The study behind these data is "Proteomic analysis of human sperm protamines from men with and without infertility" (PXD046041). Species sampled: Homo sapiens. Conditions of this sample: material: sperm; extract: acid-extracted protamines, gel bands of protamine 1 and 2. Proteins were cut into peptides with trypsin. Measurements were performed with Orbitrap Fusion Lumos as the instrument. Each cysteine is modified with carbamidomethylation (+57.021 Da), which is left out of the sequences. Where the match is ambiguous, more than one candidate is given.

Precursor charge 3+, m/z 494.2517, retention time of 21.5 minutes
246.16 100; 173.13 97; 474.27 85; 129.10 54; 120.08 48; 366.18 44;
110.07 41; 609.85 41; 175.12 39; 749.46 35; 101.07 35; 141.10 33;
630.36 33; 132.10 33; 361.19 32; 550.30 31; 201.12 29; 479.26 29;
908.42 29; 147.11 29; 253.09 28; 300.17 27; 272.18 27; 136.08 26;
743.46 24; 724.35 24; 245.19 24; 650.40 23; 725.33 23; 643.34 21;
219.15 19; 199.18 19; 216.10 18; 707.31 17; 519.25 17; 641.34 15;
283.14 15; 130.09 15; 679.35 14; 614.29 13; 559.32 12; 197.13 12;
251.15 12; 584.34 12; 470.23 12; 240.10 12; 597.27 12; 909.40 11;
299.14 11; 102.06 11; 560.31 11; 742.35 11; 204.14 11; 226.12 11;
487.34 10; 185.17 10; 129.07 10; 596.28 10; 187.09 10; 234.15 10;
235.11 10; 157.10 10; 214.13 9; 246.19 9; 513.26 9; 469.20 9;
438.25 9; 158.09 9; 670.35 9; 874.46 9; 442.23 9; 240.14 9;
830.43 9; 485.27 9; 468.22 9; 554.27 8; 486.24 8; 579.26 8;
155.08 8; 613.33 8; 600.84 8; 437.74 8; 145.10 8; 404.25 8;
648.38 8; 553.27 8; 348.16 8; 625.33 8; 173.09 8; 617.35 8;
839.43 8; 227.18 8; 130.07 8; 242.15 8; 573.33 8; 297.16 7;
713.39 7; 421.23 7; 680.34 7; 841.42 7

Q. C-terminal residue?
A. The residue is arginine (R).

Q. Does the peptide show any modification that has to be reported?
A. Nope.

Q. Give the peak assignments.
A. 102.06 (immonium E), 110.07 (immonium H), 158.09 (y1-NH3), 175.12 (y1), 240.14 (b4²⁺), 246.16 (y2), 253.09 (b2), 348.16 (b3-H2O), 361.19 (y3), 366.18 (b3), 474.27 (y4), 479.26 (b4), 550.30 (b5), 613.33 (y6-NH3), 630.36 (y6), 679.35 (b6), 908.42 (b9)

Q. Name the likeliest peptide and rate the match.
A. DHLLAEGDGVLDAR, 99%